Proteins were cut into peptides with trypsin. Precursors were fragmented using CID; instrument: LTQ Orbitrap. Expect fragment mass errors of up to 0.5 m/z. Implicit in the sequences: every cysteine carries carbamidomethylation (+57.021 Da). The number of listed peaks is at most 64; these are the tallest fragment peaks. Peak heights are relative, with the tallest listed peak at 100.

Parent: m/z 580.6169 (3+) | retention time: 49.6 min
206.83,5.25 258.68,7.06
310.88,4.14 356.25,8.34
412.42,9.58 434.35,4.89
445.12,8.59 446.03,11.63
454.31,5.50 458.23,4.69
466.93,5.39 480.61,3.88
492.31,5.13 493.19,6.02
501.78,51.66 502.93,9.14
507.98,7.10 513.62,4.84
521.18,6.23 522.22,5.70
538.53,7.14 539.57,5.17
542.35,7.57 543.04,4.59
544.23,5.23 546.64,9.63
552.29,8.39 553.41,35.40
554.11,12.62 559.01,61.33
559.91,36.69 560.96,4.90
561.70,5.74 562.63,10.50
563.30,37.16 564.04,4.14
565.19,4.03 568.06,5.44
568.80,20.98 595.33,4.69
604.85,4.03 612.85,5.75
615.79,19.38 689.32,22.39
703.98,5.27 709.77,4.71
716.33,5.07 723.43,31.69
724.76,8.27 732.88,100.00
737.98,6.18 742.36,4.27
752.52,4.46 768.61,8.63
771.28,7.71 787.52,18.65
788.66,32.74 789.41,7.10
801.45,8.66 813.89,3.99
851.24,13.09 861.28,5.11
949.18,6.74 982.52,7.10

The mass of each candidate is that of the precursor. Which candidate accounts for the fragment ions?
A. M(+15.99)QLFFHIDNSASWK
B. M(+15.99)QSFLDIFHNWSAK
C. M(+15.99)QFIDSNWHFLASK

B; M(+15.99)QSFLDIFHNWSAK. Compare the matched b and y ions: 3 for A, 11 for B and 5 for C.

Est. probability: 99%
Labelled peaks:
445.12 → y7++
501.78 → y8++
615.79 → y10++
689.32 → y11++
732.88 → y12++
742.36 → y6
851.24 → b7